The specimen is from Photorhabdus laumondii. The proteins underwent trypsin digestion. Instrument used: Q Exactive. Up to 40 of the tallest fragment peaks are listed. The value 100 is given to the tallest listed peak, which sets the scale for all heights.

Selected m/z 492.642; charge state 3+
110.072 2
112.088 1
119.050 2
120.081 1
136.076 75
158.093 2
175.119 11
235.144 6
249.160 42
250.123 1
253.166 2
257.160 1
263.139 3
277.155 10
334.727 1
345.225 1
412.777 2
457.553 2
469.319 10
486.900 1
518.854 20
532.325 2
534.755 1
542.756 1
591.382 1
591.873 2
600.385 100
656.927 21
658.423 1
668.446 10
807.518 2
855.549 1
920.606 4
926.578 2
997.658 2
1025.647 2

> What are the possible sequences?
YLYVLRPLLAVR (confidence 99%)

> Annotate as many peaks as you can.
y1 at 175.119; y3 at 345.225; y6 at 668.446; y6(2+) at 334.727; y7(2+) at 412.777; y8(2+) at 469.319; y9(2+) at 518.854; y10(2+) at 600.385; y11(2+) at 656.927; b2 at 277.155; y1-NH3 at 158.093; y2-NH3 at 257.160; y7-NH3 at 807.518; y8-NH3 at 920.606; y10-NH3(2+) at 591.873; a2 at 249.160; int(YV-CO) at 235.144; int(YV) at 263.139; int(YVLR) at 532.325; imm. R-NH3 at 112.088; imm. Y at 136.076